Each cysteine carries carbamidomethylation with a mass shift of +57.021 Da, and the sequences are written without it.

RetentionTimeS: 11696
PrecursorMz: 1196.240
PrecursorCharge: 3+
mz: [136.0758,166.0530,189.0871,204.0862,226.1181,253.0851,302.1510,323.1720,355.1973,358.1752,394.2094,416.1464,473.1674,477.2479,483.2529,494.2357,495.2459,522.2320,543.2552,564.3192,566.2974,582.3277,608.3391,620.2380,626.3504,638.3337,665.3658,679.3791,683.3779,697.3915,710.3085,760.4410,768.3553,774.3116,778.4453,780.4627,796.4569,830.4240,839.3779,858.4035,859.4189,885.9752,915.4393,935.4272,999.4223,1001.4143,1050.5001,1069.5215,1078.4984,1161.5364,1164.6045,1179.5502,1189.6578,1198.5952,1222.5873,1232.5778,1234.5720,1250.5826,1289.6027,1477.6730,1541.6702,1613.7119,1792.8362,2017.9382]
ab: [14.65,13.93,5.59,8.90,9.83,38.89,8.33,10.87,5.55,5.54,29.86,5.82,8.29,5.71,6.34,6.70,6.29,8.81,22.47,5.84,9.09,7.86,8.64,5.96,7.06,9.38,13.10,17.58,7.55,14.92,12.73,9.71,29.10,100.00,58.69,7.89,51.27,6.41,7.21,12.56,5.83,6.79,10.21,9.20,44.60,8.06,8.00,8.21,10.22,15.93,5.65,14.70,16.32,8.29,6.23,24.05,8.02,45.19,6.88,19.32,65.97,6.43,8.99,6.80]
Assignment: LTAGPSVAVPPQAPFGYGYTAPPYGQPQPGFGYSM(ox)
Estimated probability: 90%
Modified residues: oxidation on M35 | Calculated monoisotopic mass: 3585.6915 Da | Matched intensity: 63% | Cleavages seen: 12 of 34 | Species: Homo sapiens | Observed mass: 3585.698 Da | Order not fixed by the main ion series: L1-V7, P10-A13, P14-A21, P22-Q26, P27-Q28, P29-G30
Fragment matches: 774.3116 [y7]; 1541.6702 [y14]; 778.4453 [b9-H2O]; 796.4569 [b9]; 999.4223 [y9]; 253.0851 [y2]; 394.2094 [int PPQA]; 543.2552 [int PPYGQ]; 1477.6730 [y14-CH4SO]; 679.3791 [b8-H2O]; 1189.6578 [b13]; 697.3915 [b8]; 136.0758 [imm. Y]; 166.0530 [y1]; 710.3085 [y7-CH4SO]; 323.1720 [int PPQ]; 226.1181 [int PQ]; 638.3337 [int PPQAPF]; 935.4272 [y9-CH4SO]; 522.2320 [int PFGYG]; 608.3391 [b7-H2O]; 302.1510 [int PFG]; 473.1674 [y4]; 626.3504 [b7]; 620.2380 [y5]; 416.1464 [y3]; 189.0871 [y2-CH4SO]; 355.1973 [int PSVA]; 358.1752 [int PPY]

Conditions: The sample derives from Homo sapiens. The sample: material: prostate tissue (FFPE radical prostatectomy); extract: whole cell protein extract, SAX fractionated; method: Super-SILAC spike-in reference, Q Exactive. The fragments were produced by HCD.